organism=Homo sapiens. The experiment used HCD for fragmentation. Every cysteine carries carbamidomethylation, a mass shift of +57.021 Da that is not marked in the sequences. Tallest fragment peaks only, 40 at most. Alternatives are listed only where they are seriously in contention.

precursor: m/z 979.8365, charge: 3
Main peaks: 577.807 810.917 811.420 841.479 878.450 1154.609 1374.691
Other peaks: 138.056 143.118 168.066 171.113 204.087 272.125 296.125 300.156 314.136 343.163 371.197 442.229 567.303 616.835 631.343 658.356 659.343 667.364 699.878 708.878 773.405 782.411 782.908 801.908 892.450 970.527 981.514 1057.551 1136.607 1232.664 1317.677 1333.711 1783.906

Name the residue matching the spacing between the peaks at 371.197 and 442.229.
Taking the difference yields 71.032, in agreement with alanine (A), residue mass 71.037.

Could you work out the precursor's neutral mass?
2936.488 Da, the result of (m/z minus 1.00728) times 3.

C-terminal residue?
The residue is lysine (K).

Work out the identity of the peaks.
631.343 [y6] | 841.479 [y8] | 970.527 [y9] | 1057.551 [y10] | 1154.609 [y11] | 577.807 [y11^2] | 1317.677 [y12] | 659.343 [y12^2] | 1374.691 [y13] | 171.113 [b2] | 300.156 [b3] | 371.197 [b4] | 442.229 [b5] | 567.303 [b11^2] | 1232.664 [b12] | 616.835 [b12^2] | 1333.711 [b13] | 667.364 [b13^2] | 782.411 [b15^2] | 810.917 [b16^2] | 1783.906 [b17] | 892.450 [b17^2] | 1136.607 [y11-H2O] | 658.356 [b13-H2O^2] | 708.878 [b14-H2O^2] | 773.405 [b15-H2O^2] | 801.908 [b16-H2O^2] | 143.118 [a2] | 272.125 [internal-AEA] | 296.125 [internal-PSE-H2O] | 314.136 [internal-PSE] | 343.163 [internal-AEAA] | 782.908 [b15^2 isotope] | 811.420 [b16^2 isotope]

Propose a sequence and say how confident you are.
1. VAEAAKPHLSEVTTEGYPSEPLGGLEQK (0.99)

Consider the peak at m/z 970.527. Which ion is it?
That's y9 at m/z 970.527, in other words the last 9 residues (EPLGGLEQK), charge 1+.

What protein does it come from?
Protein FAM234B (FAM234B, A2RU67), residues 66 to 93.

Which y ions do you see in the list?
y6, y8, y9, y10, y11, y12 and y13.